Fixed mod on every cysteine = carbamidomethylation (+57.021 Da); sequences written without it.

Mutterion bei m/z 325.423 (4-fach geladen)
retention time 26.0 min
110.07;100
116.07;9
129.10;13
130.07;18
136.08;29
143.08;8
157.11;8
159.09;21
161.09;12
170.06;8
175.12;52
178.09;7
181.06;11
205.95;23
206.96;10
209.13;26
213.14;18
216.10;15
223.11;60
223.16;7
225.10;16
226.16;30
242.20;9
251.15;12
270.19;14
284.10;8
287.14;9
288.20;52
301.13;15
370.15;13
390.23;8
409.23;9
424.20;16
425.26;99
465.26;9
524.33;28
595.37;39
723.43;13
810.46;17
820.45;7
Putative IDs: {"TSYHSQAVHIR": "almost certain, 99%"}
Mods: none; Elemental formula: C56H87N19O17; Calculated mass: 1297.6527 Da; Protein match: GPI-anchor transamidase component PIGT (PIGT, Q969N2); Location: 213-223; Species: Homo sapiens; Precursor neutral mass: 1297.663 Da; Stretches of unproven order: T1-H4
Fragment ions:
110.07,Imm-H
425.26,y3
288.20,y2
175.12,y1
595.37,y5
136.08,Imm-Y
524.33,y4
213.14,y3^2
810.46,y7
424.20,int(HSQA)
225.10,int(HS)
216.10,int(SQ)
301.13,int(YH)
270.19,y2-H2O
723.43,y6
251.15,int(HI)
161.09,a2
465.26,y8-H2O^2
287.14,int(SQA)
157.11,y1-H2O
223.16,int(HI-CO)

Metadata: The sample material stems from Homo sapiens. Tandem mass spectra were obtained by HCD.